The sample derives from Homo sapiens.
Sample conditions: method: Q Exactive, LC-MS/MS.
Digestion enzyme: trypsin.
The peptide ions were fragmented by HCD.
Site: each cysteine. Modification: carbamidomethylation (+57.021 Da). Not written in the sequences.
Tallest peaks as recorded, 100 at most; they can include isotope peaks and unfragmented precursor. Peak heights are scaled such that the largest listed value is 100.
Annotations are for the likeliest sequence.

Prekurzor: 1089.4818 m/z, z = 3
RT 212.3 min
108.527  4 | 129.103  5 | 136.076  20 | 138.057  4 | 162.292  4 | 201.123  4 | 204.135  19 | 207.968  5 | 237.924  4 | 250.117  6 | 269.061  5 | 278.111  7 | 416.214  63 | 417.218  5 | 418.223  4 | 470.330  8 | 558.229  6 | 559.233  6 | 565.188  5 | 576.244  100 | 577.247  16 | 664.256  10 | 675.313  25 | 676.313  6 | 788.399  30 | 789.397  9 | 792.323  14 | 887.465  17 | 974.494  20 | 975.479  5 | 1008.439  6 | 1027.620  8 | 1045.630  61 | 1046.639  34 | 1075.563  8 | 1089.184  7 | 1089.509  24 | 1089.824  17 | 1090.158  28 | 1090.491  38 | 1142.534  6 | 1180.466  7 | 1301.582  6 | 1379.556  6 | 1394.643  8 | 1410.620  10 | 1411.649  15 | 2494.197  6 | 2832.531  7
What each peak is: y2 (204.135), y4 (416.214), y5 (576.244), y6 (675.313), y7 (788.399), y8 (887.465), y9 (974.494), y10 (1075.563), y13 (1410.620), b2 (278.111), b5 (565.188), b6 (664.256), b7 (792.323), b11 (1180.466), b13 (1379.556), y1-H2O (129.103), y5-H2O (558.229), a2 (250.117), int(SL) (201.123), imm Y (136.076), y4 iso1 (417.218), y5 iso1 (577.247), y6 iso1 (676.313), y7 iso1 (789.397)
Likeliest peptide: NYDGDVQSDSVAQGYGSLGM(+15.99)MTSVLVCPDGK
Estimated probability: 50%
Other possibilities: NYDGDVQSDSVAQGYGSLGMM(+15.99)TSVLVCPDGK - 45%
Positional isomers that this scan does not fully resolve.
Taxon: Homo sapiens